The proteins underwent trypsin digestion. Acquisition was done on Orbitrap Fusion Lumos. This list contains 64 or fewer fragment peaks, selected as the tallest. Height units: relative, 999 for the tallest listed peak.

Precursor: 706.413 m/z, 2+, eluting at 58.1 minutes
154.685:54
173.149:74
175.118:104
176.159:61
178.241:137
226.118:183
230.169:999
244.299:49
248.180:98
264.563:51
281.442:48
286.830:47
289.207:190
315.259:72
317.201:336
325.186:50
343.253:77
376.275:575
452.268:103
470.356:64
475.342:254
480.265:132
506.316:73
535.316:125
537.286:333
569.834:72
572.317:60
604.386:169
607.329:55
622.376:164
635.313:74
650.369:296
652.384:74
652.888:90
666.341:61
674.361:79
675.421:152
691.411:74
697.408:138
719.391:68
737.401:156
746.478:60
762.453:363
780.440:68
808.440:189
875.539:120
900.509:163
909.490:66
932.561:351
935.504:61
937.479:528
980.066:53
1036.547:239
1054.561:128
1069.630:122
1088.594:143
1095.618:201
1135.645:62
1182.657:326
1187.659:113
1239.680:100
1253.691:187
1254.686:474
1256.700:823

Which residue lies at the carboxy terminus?
Lysine, K.

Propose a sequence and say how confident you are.
[TMT6plex]-SYGLSAEVK[TMT6plex]
Conf.: very strong

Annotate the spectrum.
230.169 cleaved tag, 376.275 y1, 937.479 b7, 762.453 y5, 932.561 y7, 317.201 b1, 537.286 b3, 650.369 b4, 475.342 y2, 1036.547 b8, 1095.618 y8, 289.207 a1, 808.440 b6, 604.386 y3, 622.376 a4, 737.401 b5, 675.421 y4, 697.408 precursor-H2O++, 480.265 b2, 875.539 y6, 452.268 a2, 719.391 b5-H2O, 780.440 a6, 909.490 a7

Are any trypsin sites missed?
Count: 0.

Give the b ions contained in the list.
b1, b2, b3, b4, b5, b6, b7 and b8.